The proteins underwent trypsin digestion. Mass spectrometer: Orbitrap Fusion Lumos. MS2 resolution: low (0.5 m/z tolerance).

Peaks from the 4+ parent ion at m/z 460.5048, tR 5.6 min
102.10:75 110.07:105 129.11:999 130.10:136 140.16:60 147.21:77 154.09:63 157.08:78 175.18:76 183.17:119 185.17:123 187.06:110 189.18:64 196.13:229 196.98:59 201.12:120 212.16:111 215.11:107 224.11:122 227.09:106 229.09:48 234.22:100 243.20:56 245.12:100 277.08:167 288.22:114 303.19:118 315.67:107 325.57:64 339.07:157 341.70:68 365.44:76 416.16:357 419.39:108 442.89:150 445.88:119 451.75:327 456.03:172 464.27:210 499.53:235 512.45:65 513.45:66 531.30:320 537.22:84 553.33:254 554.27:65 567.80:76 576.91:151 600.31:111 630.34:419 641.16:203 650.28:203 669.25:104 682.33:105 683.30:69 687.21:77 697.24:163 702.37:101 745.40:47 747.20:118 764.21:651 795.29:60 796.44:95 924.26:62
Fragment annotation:
- 147.21: y1 +K
- 303.19: y2 +R
- 416.16: y3 +I
- 553.33: y4 +H
- 682.33: y5 +E
- 341.70: y5²⁺
- 795.29: y6 +L
- 512.45: y8²⁺ +VE
- 576.91: y9²⁺ +E
- 641.16: y10²⁺ +K
- 687.21: b6
- 129.11: y1-H2O
- 567.80: y9-H2O²⁺
- 212.16: b2-H2O
- 669.25: b6-H2O
- 531.30: a5 or y13-H2O³⁺
- 456.03: precursor-H2O⁴⁺
- 110.07: imm H
- 554.27: y4 M+1
Sequences that fit:
1. QTISEKEVELEHIRK [98%]
PTMs: none | Molecular formula: C79H135N23O27 | Precursor error: +0.2 ppm | Matched intensity: 37% | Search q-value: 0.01 | Measured neutral mass: 1837.990 Da | Order not shown by the fragments: Q1-E5, V8-E9